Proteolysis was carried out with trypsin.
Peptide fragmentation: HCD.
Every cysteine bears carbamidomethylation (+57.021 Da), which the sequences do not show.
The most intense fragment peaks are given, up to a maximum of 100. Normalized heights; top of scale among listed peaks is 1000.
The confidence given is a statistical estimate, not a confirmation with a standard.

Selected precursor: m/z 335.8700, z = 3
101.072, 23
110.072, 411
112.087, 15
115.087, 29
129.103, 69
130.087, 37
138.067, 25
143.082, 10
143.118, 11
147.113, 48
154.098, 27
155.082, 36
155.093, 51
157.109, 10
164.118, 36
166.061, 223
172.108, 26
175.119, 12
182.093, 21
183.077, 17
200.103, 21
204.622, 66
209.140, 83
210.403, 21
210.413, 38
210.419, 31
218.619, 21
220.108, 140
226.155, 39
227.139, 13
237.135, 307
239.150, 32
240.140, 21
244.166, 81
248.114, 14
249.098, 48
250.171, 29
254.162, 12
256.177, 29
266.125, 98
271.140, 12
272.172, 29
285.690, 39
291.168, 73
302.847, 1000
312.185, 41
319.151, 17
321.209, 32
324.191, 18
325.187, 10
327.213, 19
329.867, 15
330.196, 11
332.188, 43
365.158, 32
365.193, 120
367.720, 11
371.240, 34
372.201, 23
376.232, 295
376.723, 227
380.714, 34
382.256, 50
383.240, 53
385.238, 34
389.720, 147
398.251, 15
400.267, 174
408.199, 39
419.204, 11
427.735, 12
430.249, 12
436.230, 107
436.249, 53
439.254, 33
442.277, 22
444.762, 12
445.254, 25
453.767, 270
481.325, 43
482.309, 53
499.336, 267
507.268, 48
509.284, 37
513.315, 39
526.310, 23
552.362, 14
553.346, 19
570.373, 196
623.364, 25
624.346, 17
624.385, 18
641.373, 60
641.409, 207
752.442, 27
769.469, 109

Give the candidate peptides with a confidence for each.
VHQAAVRPK (very high, 99%)

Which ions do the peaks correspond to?
302.85 → y8+++
110.07 → Imm-H
237.14 → b2+
453.77 → y8++
499.34 → y4+
376.72 → y7-NH3++
641.41 → y6+
570.37 → y5+
400.27 → y3+
365.19 → b3+
769.47 → y7+
436.23 → b4+
266.13 → HQ internal
209.14 → a2+
244.17 → y2+
129.10 → y1-H2O+
383.24 → y3-NH3+
482.31 → y4-NH3+
382.26 → y3-H2O+
147.11 → y1+
507.27 → b5+
481.33 → y4-H2O+
226.16 → y2-H2O+
285.69 → y5++
408.20 → HQAA internal
130.09 → y1-NH3+
385.24 → y7++
321.21 → y6++
256.18 → VR internal
115.09 → AA-CO internal
250.17 → y4++
752.44 → y7-NH3+
172.11 → QA-CO internal
445.25 → y8-NH3++
101.07 → Imm-Q
200.10 → QA internal
218.62 → b4++
327.21 → AVR internal
553.35 → y5-NH3+
624.39 → y6-NH3+
398.25 → AAVR internal
112.09 → Imm-R-NH3
329.87 → precursor-H2O+++
227.14 → y2-NH3+
271.14 → QAA internal
430.25 → b8++
254.16 → RP internal
330.20 → precursor-NH3+++
419.20 → b4-NH3+
143.08 → AA internal